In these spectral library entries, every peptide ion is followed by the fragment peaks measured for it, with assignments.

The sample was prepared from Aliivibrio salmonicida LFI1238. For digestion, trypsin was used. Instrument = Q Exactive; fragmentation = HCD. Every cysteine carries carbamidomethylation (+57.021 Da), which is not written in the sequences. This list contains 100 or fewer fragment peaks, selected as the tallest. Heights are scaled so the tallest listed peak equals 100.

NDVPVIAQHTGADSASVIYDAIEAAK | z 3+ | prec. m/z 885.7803
184.072(11)
185.056(6)
185.128(4) = internal IA
185.164(3)
187.108(3) = internal SV
197.128(22) = internal VP
202.082(21) = a2
212.067(6) = b2-H2O
213.050(7) = b2-NH3
218.150(6) = y2
224.103(4)
230.077(100) = b2
243.134(3) = internal IE
246.127(5)
270.108(14)
274.121(4)
278.113(5)
279.097(3) = internal YD
284.124(4)
289.187(14) = y3
292.078(3)
294.108(8)
300.155(3) = internal DAI
301.150(6) = a3
310.212(13) = internal PVI
311.135(9) = b3-H2O
312.119(15) = b3-NH3
314.170(4) = internal AIE
329.145(76) = b3
337.162(3) = internal AQH
349.149(3)
350.133(4) = internal YDA
381.249(8) = internal PVIA
390.132(4)
392.180(3) = internal IYD
399.187(7)
400.219(4) = y4-H2O
418.229(15) = y4
424.153(4)
427.181(5)
463.218(5) = internal IYDA
509.308(6) = internal PVIAQ
522.292(5)
531.314(7) = y5
539.269(3)
541.225(3)
602.350(15) = y6
609.299(14)
618.306(4)
618.368(3)
646.366(9) = internal PVIAQH
654.306(7)
658.832(8)
717.378(12) = y7
747.415(5)
760.384(4)
862.503(5)
863.418(4) = y8-NH3
875.473(4)
880.441(29) = y8
888.454(3) = b18²⁺
909.947(5) = y18²⁺
990.501(8)
993.525(25) = y9
1009.494(3) = y20²⁺
1021.468(3)
1025.568(7)
1036.012(3)
1059.523(3)
1060.533(4)
1066.038(4) = y21²⁺
1077.531(4)
1085.542(3)
1092.596(5) = y10
1119.567(21)
1124.636(6)
1130.559(5)
1131.566(7)
1148.561(6)
1155.093(5) = y23-H2O²⁺
1155.594(9) = y23-NH3²⁺
1164.097(22) = y23²⁺
1170.598(4)
1179.629(10) = y11
1217.592(8)
1230.644(3)
1235.603(5)
1236.613(6)
1252.694(5)
1316.658(6)
1334.669(5)
1337.695(6) = y13
1347.763(4)
1431.185(3)
1447.752(4)
1496.743(3)
1497.746(4)
1580.778(8) = y16
1681.828(7) = y17
1818.890(6) = y18
Confidence in the match: 99%

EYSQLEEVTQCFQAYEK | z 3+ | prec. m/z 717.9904
155.082(19)
157.134(22)
171.076(16)
173.092(24)
173.129(16)
175.119(21)
183.113(30)
183.149(21)
185.129(26)
185.165(15)
195.077(17)
197.129(17)
198.087(41)
199.181(21)
201.087(49)
201.123(40)
207.113(24)
211.144(19)
212.103(17)
215.139(19)
216.098(73)
226.119(17)
227.176(16)
229.118(17)
230.114(44)
233.128(27)
235.108(18)
241.082(21)
242.150(18)
243.134(33)
244.093(30)
247.108(56)
258.145(45) = y2-H2O
259.093(29)
261.123(26)
265.118(77) = a2
275.103(34) = b2-H2O
275.208(24)
276.134(31)
276.155(27) = y2
276.167(20)
280.112(16)
292.129(26)
293.113(31) = b2
312.155(20)
314.171(16)
329.181(18) = internal SQL
339.239(19)
344.125(16)
347.172(15) = internal FQA
348.156(15)
361.151(26) = internal YSQ-H2O
362.135(33) = b3-H2O
363.166(20) = internal QAY
372.151(23)
372.177(26) = internal LEE
374.207(18)
379.161(27) = internal YSQ
436.164(30) = internal QCF
439.219(56) = y3
472.183(26)
485.345(51)
490.195(44) = b4-H2O
507.202(15) = internal CFQA
510.257(73) = y4
528.235(16) = y8-H2O²⁺
561.232(38)
572.825(32)
579.242(15)
592.346(16)
603.278(35) = b5-H2O
613.440(34)
621.289(36) = b5
638.315(38) = y5
658.371(21)
686.386(20)
732.318(18) = b6-H2O
750.332(20) = b6
752.413(25)
785.383(66) = y6
801.947(19)
816.444(28)
821.346(17)
839.358(25)
862.460(31)
865.440(21)
866.451(38)
872.521(38)
879.374(20) = b7
901.987(34)
945.414(100) = y7
952.439(21)
961.534(16)
1019.589(50)
1056.449(31) = y8-NH3
1073.471(32) = y8
1132.675(22)
1133.678(24)
1144.644(22)
1174.520(38) = y9
Confidence in the match: 99%

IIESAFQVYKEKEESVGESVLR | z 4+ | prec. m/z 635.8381
175.087(6)
175.119(23) = y1
183.113(6)
185.128(5)
185.165(16)
191.118(100)
199.071(7)
199.180(53) = a2
200.139(7)
201.123(6)
212.103(17)
213.160(7)
215.139(9)
217.082(7)
219.113(44)
227.175(16) = b2
233.165(13)
234.124(9)
239.114(10)
240.134(10)
242.150(6)
243.134(9)
246.156(9)
251.150(29)
258.109(7)
258.145(11)
261.160(10)
267.109(7)
270.108(8) = internal ESA-H2O
276.134(11)
276.155(7)
283.140(9)
285.135(6)
285.156(5)
288.119(6) = internal ESA
288.203(10) = y2
332.197(7)
347.204(8)
382.135(7)
398.219(40)
418.244(6)
430.241(10)
460.277(6)
474.303(11) = y4
483.308(6)
485.746(14)
494.240(9)
499.703(5)
511.303(36)
545.269(10)
589.320(7)
594.289(6)
596.392(5)
603.347(6) = y5
609.267(19)
624.387(29)
640.769(7)
660.368(34) = y6
665.327(6)
702.991(5)
710.272(6)
738.306(5)
740.686(5)
745.397(5) = y13²⁺
759.438(8) = y7
801.399(33)
809.341(10)
818.424(8)
820.357(6)
826.928(8) = y14²⁺
827.335(5)
835.483(14)
846.467(18) = y8
851.380(8)
857.343(7)
875.442(6)
876.467(7) = y15²⁺
877.383(8)
884.358(7)
884.440(9)
902.545(6)
922.425(18)
934.401(14)
936.426(6)
940.994(6) = b16²⁺
941.382(8)
953.457(33)
956.411(10)
975.511(11) = y9
988.512(9)
998.396(12)
1014.028(5) = y17²⁺
1031.538(7)
1033.587(9)
1069.495(18)
1093.563(7)
1104.554(11) = y10
1119.475(7)
1151.561(6)
1361.691(6) = y12
Confidence in the match: 99%

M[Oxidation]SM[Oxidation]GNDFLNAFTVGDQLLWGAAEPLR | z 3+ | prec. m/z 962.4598
200.140(3) = internal LN-CO
201.124(9) = internal TV
211.145(8) = internal PL
212.103(3)
213.087(4)
213.160(3)
215.140(3)
226.119(3)
228.135(9) = internal LN
231.113(9) = internal FT-H2O
235.075(7) = b2
235.108(3)
240.135(3)
242.150(4) = internal QL
243.134(3)
244.093(12) = internal DQ
244.108(3) = internal WG
249.123(3) = internal FT
254.151(3)
271.176(3) = y2-NH3
273.135(3)
286.140(7)
300.155(2)
301.114(14) = internal GDQ
302.151(10)
312.156(3)
313.187(3)
315.146(8) = internal WGA
318.111(3) = b3-CH4SO
327.131(3)
339.204(4)
368.194(2)
368.230(20) = y3-NH3
369.178(3) = internal AAEP
382.112(3) = b3
385.256(80) = y3
386.204(3)
396.190(3)
400.184(4) = internal VGDQ
401.217(6)
414.200(8) = internal GDQL
416.194(8)
442.230(2)
443.195(3)
464.679(3)
465.184(3)
496.288(4) = y4-H2O
501.232(3)
514.299(48) = y4
521.703(4)
529.276(3)
547.274(4)
557.222(19)
585.337(39) = y5
596.305(3)
614.313(3)
656.374(20) = y6
668.201(13) = b6
672.274(8)
673.371(3)
713.395(100) = y7
721.810(7)
743.377(4)
798.251(3) = b7-NH3
815.270(14) = b7
819.396(7)
865.360(2)
878.350(2)
899.473(89) = y8
900.003(3)
911.334(8) = b8-NH3
928.360(9) = b8
928.896(3)
937.408(7)
948.006(4)
1002.033(3)
1012.558(51) = y9
1042.396(9) = b9
1049.438(3) = b10-CH4SO
1050.441(4) = b10-CH4SO 13C
1096.414(4) = b10-NH3
1113.438(13) = b10
1125.641(17) = y10
1147.107(6)
1147.604(13)
1237.186(4)
1253.702(9) = y11
1260.502(3) = b11
1343.550(4) = b12-H2O
1344.534(4) = b12-NH3
1368.724(4) = y12
1369.746(4)
1425.753(26) = y13
1426.747(27) = y13 13C
1524.819(10) = y14
1625.860(8) = y15
1719.521(3)
1772.938(4) = y16
1817.015(3)
2845.380(3)
Confidence in the match: 99%

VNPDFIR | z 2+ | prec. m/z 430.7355
60.045(2)
70.029(2)
70.066(39) = P immonium
72.081(100) = V immonium
73.048(4)
74.061(7)
84.045(2)
84.081(8)
86.097(53) = L/I immonium
87.056(6) = N immonium
91.058(5)
92.175(2)
98.985(22)
101.071(2)
102.055(5)
104.053(2)
110.060(3)
110.072(10)
112.087(1) = R-NH3 immonium
113.071(4)
120.081(18) = F immonium
124.040(17)
127.087(5)
129.102(12)
130.086(2)
136.076(6)
141.066(4)
141.102(4)
143.118(5)
147.113(3)
157.133(5)
158.092(4) = y1-NH3
159.077(2)
169.097(21)
169.134(4)
171.113(2)
173.129(2)
175.119(22) = y1
180.065(2)
185.092(3) = internal PD-CO
185.128(2)
186.124(9) = a2
188.038(3)
197.092(17) = b2-NH3
197.129(2)
200.139(3)
205.064(3)
208.953(7)
210.950(2)
213.087(8) = internal PD
214.119(22) = b2
219.149(2)
223.108(12)
229.119(2)
233.132(6)
233.165(3) = internal FI-CO
240.134(2)
248.653(5)
251.102(2)
261.127(2)
261.160(2) = internal FI
263.103(2) = internal DF
271.177(2) = y2-NH3
288.202(4) = y2
324.179(22) = y5²⁺
344.976(4)
355.070(2)
359.240(3)
360.155(5) = internal PDF
362.230(2)
364.174(10)
413.735(1)
415.037(2)
435.271(16) = y3
462.267(3)
496.299(3)
550.299(11) = y4
600.385(2)
609.336(3)
647.351(19) = y5
Confidence in the match: 99%